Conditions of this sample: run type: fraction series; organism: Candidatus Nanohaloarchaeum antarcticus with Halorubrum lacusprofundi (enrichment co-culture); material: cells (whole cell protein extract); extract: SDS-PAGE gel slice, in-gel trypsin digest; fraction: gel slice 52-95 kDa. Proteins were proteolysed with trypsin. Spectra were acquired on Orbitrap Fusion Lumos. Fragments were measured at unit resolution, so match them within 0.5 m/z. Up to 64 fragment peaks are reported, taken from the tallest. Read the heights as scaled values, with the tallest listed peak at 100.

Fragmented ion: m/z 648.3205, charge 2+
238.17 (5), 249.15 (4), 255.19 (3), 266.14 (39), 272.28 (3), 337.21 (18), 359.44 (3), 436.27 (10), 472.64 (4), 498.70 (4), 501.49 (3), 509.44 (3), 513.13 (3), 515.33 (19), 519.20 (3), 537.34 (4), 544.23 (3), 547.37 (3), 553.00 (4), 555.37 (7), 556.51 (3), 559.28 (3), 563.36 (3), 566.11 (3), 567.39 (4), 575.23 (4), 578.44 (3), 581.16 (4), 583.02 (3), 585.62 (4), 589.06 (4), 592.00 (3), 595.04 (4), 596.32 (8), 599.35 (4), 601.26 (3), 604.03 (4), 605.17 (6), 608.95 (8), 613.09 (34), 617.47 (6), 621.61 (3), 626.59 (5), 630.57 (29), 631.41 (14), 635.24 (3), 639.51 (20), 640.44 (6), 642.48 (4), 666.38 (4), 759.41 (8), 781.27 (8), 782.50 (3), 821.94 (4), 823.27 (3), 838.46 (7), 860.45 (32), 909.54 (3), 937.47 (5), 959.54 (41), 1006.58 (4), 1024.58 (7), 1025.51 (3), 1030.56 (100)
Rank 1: AH(+57.02)AVTEDGVSPR (70%); alternatively (+57.02)-AHAVTEDGVSPR (5%)
Fragment annotation (best match):
m/z 272.28: y2
m/z 515.33: y5
m/z 759.41: y7
m/z 860.45: y8
m/z 959.54: y9
m/z 1030.56: y10
m/z 613.09: y11^2
m/z 266.14: b2
m/z 337.21: b3
m/z 436.27: b4
m/z 537.34: b5
m/z 666.38: b6
m/z 781.27: b7
m/z 838.46: b8
m/z 937.47: b9
m/z 1024.58: b10
m/z 255.19: y2-NH3
m/z 1006.58: b10-H2O
m/z 238.17: a2
m/z 639.51: p-H2O^2
m/z 1025.51: b10 iso1